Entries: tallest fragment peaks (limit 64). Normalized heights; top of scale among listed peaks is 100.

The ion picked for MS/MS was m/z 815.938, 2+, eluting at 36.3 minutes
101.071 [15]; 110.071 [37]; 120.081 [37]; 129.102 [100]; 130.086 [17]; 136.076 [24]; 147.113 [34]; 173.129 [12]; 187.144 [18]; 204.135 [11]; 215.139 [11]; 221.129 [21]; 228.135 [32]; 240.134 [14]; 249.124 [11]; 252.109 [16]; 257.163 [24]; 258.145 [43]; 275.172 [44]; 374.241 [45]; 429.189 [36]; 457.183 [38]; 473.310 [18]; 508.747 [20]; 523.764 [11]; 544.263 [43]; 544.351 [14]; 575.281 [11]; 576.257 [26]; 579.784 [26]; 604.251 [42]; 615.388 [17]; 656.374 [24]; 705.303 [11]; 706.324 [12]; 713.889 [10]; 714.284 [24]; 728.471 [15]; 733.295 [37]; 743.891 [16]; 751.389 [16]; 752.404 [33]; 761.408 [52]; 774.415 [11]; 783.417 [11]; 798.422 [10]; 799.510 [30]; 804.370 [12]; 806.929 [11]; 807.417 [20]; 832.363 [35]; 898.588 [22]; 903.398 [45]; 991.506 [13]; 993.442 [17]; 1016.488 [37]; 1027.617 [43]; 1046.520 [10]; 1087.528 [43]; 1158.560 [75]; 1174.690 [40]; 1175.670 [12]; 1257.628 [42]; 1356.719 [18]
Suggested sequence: GFDHFEVALAAVVQK (99%)
Modifications: none | Calculated monoisotopic mass: 1629.8515 Da | Bond coverage: 13 of 14 | Protein: Phosphoenolpyruvate synthase (ppsA, Q6LY97) | Species: Methanococcus maripaludis | Observed mass: 1629.861 Da
Peak labels: 147.113: y1, 275.172: y2, 374.241: y3, 473.310: y4, 544.351: y5, 615.388: y6, 728.471: y7, 799.510: y8, 898.588: y9, 1027.617: y10, 1174.690: y11, 656.374: y12++, 713.889: y13++, 457.183: b4, 604.251: b5, 733.295: b6, 832.363: b7, 903.398: b8, 1016.488: b9, 508.747: b9++, 1087.528: b10, 544.263: b10++, 1158.560: b11, 579.784: b11++, 1257.628: b12, 1356.719: b13, 129.102: y1-H2O, 130.086: y1-NH3, 257.163: y2-H2O, 258.145: y2-NH3, 429.189: a4, 576.257: a5, 705.303: a6, 804.370: a7, 806.929: precursor-H2O++, 807.417: precursor-NH3++, 228.135: int VQ, 101.071: Q immonium, 110.071: H immonium, 120.081: F immonium

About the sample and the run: The study's record names Nitratidesulfovibrio vulgaris str. Hildenborough and Methanococcus maripaludis S2. Experimental condition: treatment: monoculture; material: whole cells; medium: CCMA medium, anaerobic, 37 °C; time: stationary phase. Enzyme used for proteolysis: trypsin. Mass spectrometer: Orbitrap Exploris 480. Fragmentation method: HCD.